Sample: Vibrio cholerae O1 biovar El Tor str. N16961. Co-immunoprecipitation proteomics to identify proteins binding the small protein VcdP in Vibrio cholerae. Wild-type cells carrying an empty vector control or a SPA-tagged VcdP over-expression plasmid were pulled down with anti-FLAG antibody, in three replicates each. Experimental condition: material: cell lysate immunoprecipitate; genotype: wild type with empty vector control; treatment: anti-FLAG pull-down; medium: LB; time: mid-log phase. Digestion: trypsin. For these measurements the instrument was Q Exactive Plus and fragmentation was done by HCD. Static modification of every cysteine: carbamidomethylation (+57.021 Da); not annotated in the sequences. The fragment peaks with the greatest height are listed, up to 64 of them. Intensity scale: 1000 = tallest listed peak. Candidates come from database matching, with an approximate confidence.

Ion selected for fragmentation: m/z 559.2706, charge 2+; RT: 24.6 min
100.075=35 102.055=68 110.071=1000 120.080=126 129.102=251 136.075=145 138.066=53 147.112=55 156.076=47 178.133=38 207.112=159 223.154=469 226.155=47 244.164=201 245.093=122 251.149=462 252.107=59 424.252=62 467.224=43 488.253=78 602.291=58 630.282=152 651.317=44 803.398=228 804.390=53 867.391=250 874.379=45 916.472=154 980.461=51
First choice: HLSEYPM(ox)PK (confident, 99%)
Modified residues: oxidation on M7 | Molecular formula: C50H76N12O15S | Calculated monoisotopic mass: 1116.5274 Da | Precursor mass error: -0.7 ppm | Intensity explained: 83% | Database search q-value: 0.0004 | Protein match: Cytochrome b (VC_0574, Q9KUE7) | Residues: 21-29
Fragment annotation:
| m/z | ion |
|---|---|
| 102.055 | imm(E) |
| 110.071 | imm(H) |
| 129.102 | y1-H2O |
| 136.075 | imm(Y) |
| 147.112 | y1 |
| 223.154 | a2 |
| 226.155 | y2-H2O |
| 244.164 | y2 |
| 245.093 | internal PM(ox) |
| 251.149 | b2 |
| 424.252 | y4-CH4SO |
| 467.224 | b4 |
| 488.253 | y4 |
| 602.291 | a5 |
| 630.282 | b5 |
| 651.317 | y5 |
| 867.391 | y7 |
| 874.379 | b7 |
| 916.472 | y8-CH4SO |
| 980.461 | y8 |